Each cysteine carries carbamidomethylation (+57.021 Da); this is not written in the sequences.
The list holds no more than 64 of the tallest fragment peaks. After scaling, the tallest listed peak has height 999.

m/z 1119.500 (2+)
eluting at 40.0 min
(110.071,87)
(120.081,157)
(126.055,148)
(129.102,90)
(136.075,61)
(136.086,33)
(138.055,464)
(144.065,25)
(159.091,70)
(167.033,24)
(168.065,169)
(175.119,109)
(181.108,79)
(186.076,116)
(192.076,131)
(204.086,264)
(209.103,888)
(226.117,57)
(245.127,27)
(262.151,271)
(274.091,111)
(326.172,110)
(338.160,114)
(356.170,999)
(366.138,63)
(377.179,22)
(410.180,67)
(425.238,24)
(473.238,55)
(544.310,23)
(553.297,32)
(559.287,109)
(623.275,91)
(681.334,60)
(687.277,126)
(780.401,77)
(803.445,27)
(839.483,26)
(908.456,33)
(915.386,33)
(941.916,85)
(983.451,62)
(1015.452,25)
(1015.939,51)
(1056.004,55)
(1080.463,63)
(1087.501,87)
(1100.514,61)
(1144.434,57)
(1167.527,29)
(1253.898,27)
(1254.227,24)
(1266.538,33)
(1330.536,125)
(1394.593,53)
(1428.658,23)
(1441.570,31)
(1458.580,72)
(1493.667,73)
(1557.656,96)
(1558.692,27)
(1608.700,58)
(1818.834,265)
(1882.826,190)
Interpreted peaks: y1 +R at 175.119, y2 +S at 262.151, y3 +D at 377.179, y5 +YM(ox) at 687.277, y7 +LD at 915.386, y10 +WND at 1330.536, y11 +Q at 1458.580, y12 +V at 1557.656, y15 +PLD at 1882.826, y15^2+ at 941.916, y16^2+ +F at 1015.452, b2 +AH at 209.103, b3 +F at 356.170, b6 +PLD at 681.334, b7 +V at 780.401, b8 +Q at 908.456, y2-NH3 at 245.127, y5-CH4SO at 623.275, y9-CH4SO at 1080.463, y10-CH4SO at 1266.538, y11-CH4SO at 1394.593, y11-NH3 at 1441.570, y12-CH4SO at 1493.667, y13-CH4SO at 1608.700, y15-CH4SO at 1818.834, y16-CH4SO^2+ at 983.451, b3-H2O at 338.160, a2 at 181.108, prec-CH4SO^2+ at 1087.501, int PLD at 326.172, int PLDV at 425.238, int FPLD at 473.238, int PLDVQ at 553.297, immonium H at 110.071, immonium F at 120.081, immonium Y at 136.075, immonium W at 159.091
Candidate: AHFPLDVQWNDLDYM(ox)DSR
Probability: 99%
Other candidates: n/a
Chemical formula: C99H140N26O32S; Bond coverage: 10 of 17; Source protein: Lysosomal alpha-glucosidase (GAA, P10253)

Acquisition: The biological material was derived from Homo sapiens. Sample details: material: urine; clinical group: healthy; extract: protein fraction (ultrafiltration retentate, digested); fraction: fraction 6; method: LC-MS/MS, Q Exactive. Fragmentation: HCD.